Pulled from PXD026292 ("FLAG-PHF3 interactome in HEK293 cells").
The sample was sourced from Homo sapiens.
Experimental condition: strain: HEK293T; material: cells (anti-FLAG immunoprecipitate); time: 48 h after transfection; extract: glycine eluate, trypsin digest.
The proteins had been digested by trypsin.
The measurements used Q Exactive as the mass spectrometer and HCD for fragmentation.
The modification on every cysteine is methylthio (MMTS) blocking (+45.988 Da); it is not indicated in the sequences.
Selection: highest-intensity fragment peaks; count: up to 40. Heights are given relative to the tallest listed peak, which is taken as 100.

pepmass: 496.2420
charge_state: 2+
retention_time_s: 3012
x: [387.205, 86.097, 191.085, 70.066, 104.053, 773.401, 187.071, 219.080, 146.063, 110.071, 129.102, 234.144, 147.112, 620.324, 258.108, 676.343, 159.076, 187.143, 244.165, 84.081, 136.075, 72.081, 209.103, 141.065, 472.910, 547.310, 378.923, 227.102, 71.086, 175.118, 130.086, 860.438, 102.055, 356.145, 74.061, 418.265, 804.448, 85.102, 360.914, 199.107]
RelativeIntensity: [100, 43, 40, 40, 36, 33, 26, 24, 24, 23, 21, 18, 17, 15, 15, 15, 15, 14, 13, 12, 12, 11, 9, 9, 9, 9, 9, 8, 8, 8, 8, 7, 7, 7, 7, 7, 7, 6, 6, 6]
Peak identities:
mz,ion
387.205,y7 2+
86.097,imm. L/I
191.085,a2
70.066,imm. P
104.053,imm. M
773.401,y7
219.080,b2
129.102,y1-H2O
234.144,y2
147.112,y1
676.343,y6
159.076,AS internal
84.081,imm. K-NH3
141.065,AS-H2O internal
547.310,y5
227.102,PE internal
130.086,y1-NH3
860.438,y8
102.055,imm. E
356.145,PEE internal
418.265,y4
199.107,PE-CO internal
Ranked matches:
#1 MSPEELASK, very high, 99%
Modifications: none | Molecular formula: C41H70N10O16S | Calculated mass: 990.4692 Da | Precursor mass error: +0.3 ppm | Share of listed intensity explained: 68% | Backbone bonds with an ion: 7 of 8 | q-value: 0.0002 | From protein: PHD finger protein 3 (PHF3, Q92576) | Location: 1013-1021 | Taxon: Homo sapiens | Measured neutral mass: 990.469 Da | Residues whose order the peaks leave open: L6-A7